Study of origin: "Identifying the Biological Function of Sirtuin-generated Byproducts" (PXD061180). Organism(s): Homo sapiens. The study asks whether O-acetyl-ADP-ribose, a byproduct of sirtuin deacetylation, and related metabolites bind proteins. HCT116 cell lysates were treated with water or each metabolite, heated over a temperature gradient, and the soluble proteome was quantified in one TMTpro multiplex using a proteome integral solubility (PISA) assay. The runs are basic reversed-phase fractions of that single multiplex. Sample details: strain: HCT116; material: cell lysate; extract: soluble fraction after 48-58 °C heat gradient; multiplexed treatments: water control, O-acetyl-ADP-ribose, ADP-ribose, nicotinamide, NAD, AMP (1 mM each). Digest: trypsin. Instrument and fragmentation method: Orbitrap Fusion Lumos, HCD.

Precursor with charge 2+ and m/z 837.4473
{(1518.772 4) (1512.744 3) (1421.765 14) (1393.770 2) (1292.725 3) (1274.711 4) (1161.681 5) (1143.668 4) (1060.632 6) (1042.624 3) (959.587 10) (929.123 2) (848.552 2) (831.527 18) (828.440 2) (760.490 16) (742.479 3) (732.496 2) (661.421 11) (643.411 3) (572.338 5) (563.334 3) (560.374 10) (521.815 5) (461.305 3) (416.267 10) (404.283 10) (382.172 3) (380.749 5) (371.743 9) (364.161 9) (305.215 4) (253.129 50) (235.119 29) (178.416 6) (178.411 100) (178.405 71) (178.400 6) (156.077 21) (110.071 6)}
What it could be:
#1 [+304.2071]-VGVTVAQTTMEPH - secure
Mods: a TMTpro tag on the N-terminus | Elemental formula: C66[13C]7H121N17[15N]2O23S | Theoretical neutral mass: 1672.8779 Da | Precursor error: +1.3 ppm | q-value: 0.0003 | Precursor neutral mass: 1672.880 Da
Fragment assignments:
- H immonium, 110.071
- y1, 156.077
- y2-H2O, 235.119
- y2, 253.129
- cleaved tag, 305.215
- y3-H2O, 364.161
- y3, 382.172
- b1, 404.283
- b2, 461.305
- b3, 560.374
- b4-H2O, 643.411
- b4, 661.421
- a5, 732.496
- b5-H2O, 742.479
- b5, 760.490
- precursor-H2O(2+), 828.440
- b6, 831.527
- b7, 959.587
- b8-H2O, 1042.624
- b8, 1060.632
- b9-H2O, 1143.668
- b9, 1161.681
- b10-H2O, 1274.711
- b10, 1292.725
- a11, 1393.770
- b11, 1421.765